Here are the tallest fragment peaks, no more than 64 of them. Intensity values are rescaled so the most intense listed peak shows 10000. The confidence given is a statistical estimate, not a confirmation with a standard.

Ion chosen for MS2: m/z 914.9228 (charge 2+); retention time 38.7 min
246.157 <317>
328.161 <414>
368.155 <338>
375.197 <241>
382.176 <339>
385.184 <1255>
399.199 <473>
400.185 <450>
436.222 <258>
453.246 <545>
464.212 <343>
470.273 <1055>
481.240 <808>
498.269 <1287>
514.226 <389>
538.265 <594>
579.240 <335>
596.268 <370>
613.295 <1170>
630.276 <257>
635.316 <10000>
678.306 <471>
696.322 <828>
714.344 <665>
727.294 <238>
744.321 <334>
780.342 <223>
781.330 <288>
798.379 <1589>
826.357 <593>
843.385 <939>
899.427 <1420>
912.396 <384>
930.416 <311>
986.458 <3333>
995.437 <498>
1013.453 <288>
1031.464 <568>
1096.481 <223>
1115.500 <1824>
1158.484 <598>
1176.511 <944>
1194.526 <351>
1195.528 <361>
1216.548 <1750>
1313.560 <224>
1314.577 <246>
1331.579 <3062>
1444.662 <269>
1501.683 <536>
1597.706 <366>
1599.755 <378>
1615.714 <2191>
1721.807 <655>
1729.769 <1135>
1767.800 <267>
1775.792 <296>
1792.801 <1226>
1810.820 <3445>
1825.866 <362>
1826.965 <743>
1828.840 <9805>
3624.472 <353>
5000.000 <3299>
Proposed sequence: VNNGIDTETSYPYEAR (55%) / VNNGIDTESTYPYEAR (45%)
The order of two neighbouring residues is in doubt.
Observed mass: 1827.831 Da
Fragment assignments, assuming the first:
  246.157 y2
  328.161 b3
  368.155 b4-NH3
  375.197 y3
  385.184 b4
  399.199 int. NNGI
  400.185 int. NGID
  470.273 a5
  481.240 b5-NH3
  498.269 b5
  538.265 y4
  596.268 b6-NH3
  613.295 b6
  635.316 y5
  714.344 b7
  798.379 y6
  826.357 b8-NH3
  843.385 b8
  986.458 y8
  1013.453 b10-H2O
  1031.464 b10
  1115.500 y9
  1176.511 b11-H2O
  1194.526 b11
  1195.528 b11 M+1
  1216.548 y10
  1313.560 y11-H2O
  1331.579 y11
  1444.662 y12
  1501.683 y13
  1597.706 y14-H2O
  1615.714 y14
  1729.769 y15
  1828.840 prec

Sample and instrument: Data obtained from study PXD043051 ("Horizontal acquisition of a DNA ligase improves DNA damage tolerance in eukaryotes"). Sample origin: Adineta vaga. Conditions of this sample: material: whole animal soluble protein extract. Peptides were produced with trypsin as the protease. Recorded on timsTOF Pro.